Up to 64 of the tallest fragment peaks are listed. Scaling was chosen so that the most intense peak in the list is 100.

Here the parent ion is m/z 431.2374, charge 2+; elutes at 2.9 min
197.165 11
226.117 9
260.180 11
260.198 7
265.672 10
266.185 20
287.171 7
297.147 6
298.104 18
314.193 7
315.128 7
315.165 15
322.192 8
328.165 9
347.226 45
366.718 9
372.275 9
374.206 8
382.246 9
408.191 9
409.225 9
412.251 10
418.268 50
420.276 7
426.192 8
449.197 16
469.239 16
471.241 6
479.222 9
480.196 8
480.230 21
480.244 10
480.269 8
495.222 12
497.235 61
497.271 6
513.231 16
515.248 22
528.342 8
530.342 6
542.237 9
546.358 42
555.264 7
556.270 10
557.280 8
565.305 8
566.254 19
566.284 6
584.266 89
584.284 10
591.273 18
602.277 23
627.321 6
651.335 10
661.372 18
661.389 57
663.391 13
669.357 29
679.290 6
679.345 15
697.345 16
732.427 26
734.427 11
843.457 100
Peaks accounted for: 260.20 -> y(2) +IK; 347.23 -> y(3) +S; 418.27 -> y(4) +A; 546.36 -> y(5) +K; 661.39 -> y(6) +D; 732.43 -> y(7) +A; 366.72 -> y(7) 2+; 515.25 -> b(5); 602.28 -> b(6) +S; 322.19 -> y(6)-H2O 2+; 298.10 -> b(3)-H2O; 497.24 -> b(5)-H2O; 584.27 -> b(6)-H2O; 697.35 -> b(7)-H2O; 287.17 -> KAS internal; 315.17 -> ADK internal
First choice: EADKASIK, confident, 99%
Modifications: none; Calculated monoisotopic mass: 860.4603 Da; Share of listed intensity explained: 45%; Organism: Caulobacter vibrioides; Neutral mass: 860.460 Da; Order not shown by the fragments: I7-K8

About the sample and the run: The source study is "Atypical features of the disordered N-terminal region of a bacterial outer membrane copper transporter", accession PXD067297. Organism(s): Caulobacter vibrioides NA1000. Sample details: strain: NA1000; medium: PYE. Digestion of the proteins employed trypsin. The instrument used was timsTOF Pro.